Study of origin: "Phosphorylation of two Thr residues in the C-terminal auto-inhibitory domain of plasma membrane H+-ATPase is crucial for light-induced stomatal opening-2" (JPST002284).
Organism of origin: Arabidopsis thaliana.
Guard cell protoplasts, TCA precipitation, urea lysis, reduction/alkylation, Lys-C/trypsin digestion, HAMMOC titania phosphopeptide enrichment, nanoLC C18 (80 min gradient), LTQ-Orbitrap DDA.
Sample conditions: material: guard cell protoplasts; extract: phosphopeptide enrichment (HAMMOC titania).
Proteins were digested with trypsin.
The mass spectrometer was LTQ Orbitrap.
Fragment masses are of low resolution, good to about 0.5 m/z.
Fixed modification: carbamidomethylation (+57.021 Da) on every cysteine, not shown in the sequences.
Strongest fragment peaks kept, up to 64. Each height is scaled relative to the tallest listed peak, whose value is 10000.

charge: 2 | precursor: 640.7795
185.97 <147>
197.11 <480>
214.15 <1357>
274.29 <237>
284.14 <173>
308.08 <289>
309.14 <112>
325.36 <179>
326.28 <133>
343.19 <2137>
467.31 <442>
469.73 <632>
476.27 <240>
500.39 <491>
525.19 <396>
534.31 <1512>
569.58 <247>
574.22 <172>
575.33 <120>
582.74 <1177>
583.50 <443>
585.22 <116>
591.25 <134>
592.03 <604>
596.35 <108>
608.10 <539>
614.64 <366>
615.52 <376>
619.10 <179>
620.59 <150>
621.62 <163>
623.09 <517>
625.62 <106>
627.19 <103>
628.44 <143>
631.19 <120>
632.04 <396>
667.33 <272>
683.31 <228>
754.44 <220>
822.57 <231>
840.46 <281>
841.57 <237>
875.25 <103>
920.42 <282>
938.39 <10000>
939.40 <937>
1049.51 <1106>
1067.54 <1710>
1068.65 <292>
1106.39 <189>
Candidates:
1. NVEPSSS(+79.97)PEVR	confident, 98%
Formula: C49H82N15O23P | Precursor mass error: -0.1 ppm | Backbone bonds with an ion: 6 of 10 | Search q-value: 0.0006 | Residues whose order the peaks leave open: N1-V2, P4-S5, P8-E9, V10-R11
Fragment annotation:
m/z 274.29: y2
m/z 500.39: y4
m/z 667.33: y5
m/z 754.44: y6
m/z 938.39: y8
m/z 469.73: y8^2+
m/z 1067.54: y9
m/z 534.31: y9^2+
m/z 214.15: b2
m/z 343.19: b3
m/z 840.46: y8-H3PO4
m/z 920.42: y8-H2O
m/z 1049.51: y9-H2O
m/z 197.11: b2-NH3
m/z 683.31: b7-H3PO4
m/z 632.04: precursor-H2O^2+
m/z 939.40: y8 iso1